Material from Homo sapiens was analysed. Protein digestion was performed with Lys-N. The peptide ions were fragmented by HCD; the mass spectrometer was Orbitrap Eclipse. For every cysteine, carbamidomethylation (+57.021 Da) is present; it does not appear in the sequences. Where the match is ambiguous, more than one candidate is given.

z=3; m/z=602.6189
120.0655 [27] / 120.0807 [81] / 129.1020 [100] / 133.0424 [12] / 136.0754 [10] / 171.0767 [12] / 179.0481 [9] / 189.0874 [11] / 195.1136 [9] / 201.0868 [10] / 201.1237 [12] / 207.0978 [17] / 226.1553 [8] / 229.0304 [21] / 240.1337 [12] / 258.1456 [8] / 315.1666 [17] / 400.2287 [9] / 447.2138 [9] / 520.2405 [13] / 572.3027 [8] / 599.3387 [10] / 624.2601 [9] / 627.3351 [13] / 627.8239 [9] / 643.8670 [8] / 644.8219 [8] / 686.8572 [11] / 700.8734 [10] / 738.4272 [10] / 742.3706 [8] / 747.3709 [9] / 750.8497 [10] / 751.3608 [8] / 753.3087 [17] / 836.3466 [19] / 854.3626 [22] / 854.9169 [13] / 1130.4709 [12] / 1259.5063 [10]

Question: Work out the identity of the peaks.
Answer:
y1 120.0655
imm(F) 120.0807
y2-18 189.0874
a2 201.1237
y2 207.0978
b5 624.2601
b12^2 750.8497
b6 753.3087
b7-18 836.3466
b7 854.3626
b9 1130.4709
b10 1259.5063

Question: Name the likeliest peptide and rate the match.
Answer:
- VEEHEETFEEKLVST [99%]

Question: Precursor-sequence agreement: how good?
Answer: The calculated m/z is 602.6195, so the error is -1.0 ppm.

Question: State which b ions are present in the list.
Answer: b5, b6, b7, b9, b10 and b12.

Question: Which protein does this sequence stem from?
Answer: Neurofilament medium polypeptide (NEFM, P07197), residues 883 to 897.